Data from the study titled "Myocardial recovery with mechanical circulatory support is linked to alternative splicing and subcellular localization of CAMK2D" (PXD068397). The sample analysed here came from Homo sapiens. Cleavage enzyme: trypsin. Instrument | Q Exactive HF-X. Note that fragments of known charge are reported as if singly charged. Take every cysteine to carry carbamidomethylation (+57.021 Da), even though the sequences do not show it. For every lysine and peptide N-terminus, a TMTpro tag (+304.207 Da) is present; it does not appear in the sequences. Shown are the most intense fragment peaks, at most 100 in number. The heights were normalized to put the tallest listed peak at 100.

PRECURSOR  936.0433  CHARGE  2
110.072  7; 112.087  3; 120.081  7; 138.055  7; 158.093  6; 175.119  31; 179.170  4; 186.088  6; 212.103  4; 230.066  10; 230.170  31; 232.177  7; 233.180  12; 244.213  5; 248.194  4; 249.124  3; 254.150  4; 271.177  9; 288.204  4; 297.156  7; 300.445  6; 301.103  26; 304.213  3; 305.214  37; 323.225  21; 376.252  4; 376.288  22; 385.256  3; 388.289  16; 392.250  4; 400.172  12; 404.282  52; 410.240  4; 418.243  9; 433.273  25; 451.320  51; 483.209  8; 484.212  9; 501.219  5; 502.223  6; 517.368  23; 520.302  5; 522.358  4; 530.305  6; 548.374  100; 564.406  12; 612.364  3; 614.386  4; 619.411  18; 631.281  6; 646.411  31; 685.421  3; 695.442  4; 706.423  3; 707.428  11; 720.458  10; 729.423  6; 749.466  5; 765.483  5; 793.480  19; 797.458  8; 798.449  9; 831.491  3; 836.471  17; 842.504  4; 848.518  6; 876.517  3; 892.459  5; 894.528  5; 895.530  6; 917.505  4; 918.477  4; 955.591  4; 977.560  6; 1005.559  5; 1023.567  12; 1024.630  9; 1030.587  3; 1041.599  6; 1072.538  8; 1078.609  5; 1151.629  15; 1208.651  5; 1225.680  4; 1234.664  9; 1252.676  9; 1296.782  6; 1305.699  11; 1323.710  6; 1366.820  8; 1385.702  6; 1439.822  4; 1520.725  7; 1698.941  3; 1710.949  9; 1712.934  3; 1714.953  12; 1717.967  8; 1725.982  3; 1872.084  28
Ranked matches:
* AGGRTMVERASK (70%)
* another sequence or form (30%)
Peak labels: 451.320 = y1+ | 765.483 = y4+ | 894.528 = y5+ | 1225.680 = y8+ | 376.252 = b1+ | 433.273 = b2+ | 977.560 = b7+ | 876.517 = y5-H2O+ | 1208.651 = y8-NH3+ | 729.423 = b5-H2O+ | 112.087 = imm. R-NH3 | 305.214 = cleaved tag